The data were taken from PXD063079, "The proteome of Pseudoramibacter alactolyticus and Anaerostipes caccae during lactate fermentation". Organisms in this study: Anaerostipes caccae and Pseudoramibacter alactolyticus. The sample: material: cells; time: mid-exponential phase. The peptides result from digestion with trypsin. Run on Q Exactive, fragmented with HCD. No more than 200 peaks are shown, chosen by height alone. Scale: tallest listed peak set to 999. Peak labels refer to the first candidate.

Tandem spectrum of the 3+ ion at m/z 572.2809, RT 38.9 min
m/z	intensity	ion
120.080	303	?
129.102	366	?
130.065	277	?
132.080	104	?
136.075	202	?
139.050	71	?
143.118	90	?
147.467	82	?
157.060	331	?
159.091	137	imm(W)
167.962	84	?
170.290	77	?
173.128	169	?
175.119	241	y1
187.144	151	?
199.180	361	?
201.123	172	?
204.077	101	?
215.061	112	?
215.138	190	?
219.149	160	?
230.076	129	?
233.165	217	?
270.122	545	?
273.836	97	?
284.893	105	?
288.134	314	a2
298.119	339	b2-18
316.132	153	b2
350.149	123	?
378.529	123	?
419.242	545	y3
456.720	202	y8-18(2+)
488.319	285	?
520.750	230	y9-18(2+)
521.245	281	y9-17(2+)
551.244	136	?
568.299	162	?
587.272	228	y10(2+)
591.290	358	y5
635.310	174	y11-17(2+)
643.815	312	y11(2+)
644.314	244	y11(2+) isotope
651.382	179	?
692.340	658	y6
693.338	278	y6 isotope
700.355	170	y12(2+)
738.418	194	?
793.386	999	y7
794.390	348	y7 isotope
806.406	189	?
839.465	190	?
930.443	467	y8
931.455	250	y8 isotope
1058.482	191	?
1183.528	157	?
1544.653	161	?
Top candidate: EWLLDQHTTGDMIR (near certain)
Calculated monoisotopic mass: 1713.8145 Da; Precursor error: +3.7 ppm; Intensity explained: 51%; Bond coverage: 9 of 13; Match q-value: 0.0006; Protein: Ethanolamine ammonia-lyase large subunit (eutB, E6MIA1); Residues: 98-111; Protein's organism: Pseudoramibacter alactolyticus; Neutral mass: 1713.821 Da; Order taken from the database: E1-W2, D5-Q6, G10-D11, M12-I13